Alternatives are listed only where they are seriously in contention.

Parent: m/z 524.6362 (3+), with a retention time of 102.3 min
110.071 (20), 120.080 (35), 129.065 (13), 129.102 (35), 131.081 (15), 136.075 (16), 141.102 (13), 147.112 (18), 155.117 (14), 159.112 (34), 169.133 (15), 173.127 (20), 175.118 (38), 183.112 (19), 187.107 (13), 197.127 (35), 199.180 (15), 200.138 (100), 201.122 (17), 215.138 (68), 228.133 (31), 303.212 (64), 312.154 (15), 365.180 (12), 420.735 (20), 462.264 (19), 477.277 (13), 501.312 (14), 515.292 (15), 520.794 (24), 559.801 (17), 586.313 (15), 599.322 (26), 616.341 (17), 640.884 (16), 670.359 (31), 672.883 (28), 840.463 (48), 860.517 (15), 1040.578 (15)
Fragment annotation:
175.12 → y1
200.14 → a2
228.13 → b2
303.21 → y2
515.29 → y4
520.79 → b9-NH3++
559.80 → y9++
616.34 → y10++
640.88 → y11-CH4SO++
672.88 → y11++
1040.58 → b9-NH3
Putative IDs:
#1 NILLSLM[Oxidation]QKPDKR	confident, 99%
Modified residues: oxidation on M7
Calculated monoisotopic mass: 1570.8865 Da
Error: +0.2 ppm
Share of listed intensity explained: 36%
Bond coverage: 6 of 12
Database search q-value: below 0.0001
Protein: Calpain-1 catalytic subunit-like (LOC115565931, A0A671WT99)
Residues: 402-414
Protein's organism: Sparus aurata
Observed mass: 1570.887 Da

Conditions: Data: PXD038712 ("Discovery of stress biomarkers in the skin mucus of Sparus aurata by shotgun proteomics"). Species of origin: Sparus aurata. Conditions of this sample: material: skin mucus; treatment: repeated net-handling. The protease here was trypsin. Instrument used: Q Exactive.